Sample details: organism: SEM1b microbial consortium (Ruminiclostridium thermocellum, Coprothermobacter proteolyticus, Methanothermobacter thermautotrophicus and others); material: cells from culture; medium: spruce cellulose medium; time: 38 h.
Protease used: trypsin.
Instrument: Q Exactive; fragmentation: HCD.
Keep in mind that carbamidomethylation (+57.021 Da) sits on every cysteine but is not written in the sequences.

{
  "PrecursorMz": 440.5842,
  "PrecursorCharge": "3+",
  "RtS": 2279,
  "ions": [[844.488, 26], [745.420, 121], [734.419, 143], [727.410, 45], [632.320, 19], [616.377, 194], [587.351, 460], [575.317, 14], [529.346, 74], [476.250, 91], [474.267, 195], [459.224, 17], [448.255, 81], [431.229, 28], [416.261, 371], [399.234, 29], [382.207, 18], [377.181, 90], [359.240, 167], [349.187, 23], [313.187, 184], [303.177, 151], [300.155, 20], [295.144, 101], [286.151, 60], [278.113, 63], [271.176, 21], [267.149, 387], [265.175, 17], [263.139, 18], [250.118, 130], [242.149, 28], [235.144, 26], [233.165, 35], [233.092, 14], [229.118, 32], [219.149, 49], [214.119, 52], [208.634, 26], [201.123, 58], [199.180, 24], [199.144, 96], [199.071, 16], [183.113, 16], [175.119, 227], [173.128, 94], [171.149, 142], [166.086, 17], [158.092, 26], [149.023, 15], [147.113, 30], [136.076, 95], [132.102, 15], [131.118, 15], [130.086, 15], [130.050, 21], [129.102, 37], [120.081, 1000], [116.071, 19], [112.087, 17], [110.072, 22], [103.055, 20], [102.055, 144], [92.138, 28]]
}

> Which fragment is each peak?
175.119 -> y1; 303.177 -> y2; 416.261 -> y3; 208.634 -> y3^2; 529.346 -> y4; 265.175 -> y4^2; 616.377 -> y5; 745.420 -> y6; 844.488 -> y7; 199.144 -> b2; 313.187 -> b3; 476.250 -> b4; 575.317 -> b5; 158.092 -> y1-17; 286.151 -> y2-17; 399.234 -> y3-17; 727.410 -> y6-18; 459.224 -> b4-17; 171.149 -> a2; 448.255 -> a4; 377.181 -> int VNY; 102.055 -> Imm-E; 112.087 -> Imm-R-17; 136.076 -> Imm-Y

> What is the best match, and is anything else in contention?
* VVNYVESILQR - high, 99%

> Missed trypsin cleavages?
There are none.

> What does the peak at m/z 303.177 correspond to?
m/z 303.177 = y2; the last 2 residues (QR), charge 1+.

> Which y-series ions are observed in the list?
y1, y2, y3, y4, y5, y6 and y7.